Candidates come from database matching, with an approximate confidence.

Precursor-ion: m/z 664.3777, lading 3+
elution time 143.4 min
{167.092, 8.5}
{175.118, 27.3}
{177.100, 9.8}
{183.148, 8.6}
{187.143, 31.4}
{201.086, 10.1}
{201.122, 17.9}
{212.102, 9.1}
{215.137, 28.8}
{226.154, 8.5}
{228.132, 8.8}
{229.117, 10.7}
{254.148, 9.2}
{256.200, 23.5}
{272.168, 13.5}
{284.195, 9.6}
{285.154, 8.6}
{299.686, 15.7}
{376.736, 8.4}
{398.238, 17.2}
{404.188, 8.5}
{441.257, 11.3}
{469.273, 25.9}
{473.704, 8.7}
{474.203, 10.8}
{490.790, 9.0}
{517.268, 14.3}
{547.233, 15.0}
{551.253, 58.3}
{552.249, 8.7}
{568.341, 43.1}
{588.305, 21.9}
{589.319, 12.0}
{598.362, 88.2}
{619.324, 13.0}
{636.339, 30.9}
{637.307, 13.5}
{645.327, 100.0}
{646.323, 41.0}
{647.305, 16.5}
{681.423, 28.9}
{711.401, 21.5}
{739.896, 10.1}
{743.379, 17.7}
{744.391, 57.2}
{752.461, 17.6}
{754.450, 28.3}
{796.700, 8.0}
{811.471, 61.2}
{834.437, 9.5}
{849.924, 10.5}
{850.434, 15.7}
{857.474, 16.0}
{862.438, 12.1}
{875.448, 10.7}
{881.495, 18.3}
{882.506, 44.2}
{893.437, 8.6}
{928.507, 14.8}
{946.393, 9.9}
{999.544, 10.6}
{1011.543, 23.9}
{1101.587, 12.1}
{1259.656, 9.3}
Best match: [+57.0215]-LINAVIAEVEAGGVPALAAR [35%]
Ion assignments: {"175.118": "y1", "254.148": "int GVP", "256.200": "a2", "284.195": "b2", "285.154": "int NAV", "299.686": "y6^2", "398.238": "b3", "469.273": "b4", "568.341": "b5", "598.362": "y6", "681.423": "b6", "752.461": "b7", "754.450": "y8", "811.471": "y9", "881.495": "b8", "882.506": "y10", "1011.543": "y11"}

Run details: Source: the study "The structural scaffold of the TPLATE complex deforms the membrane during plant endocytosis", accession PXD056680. The origin of the sample is Arabidopsis thaliana. The proteins had been digested by trypsin.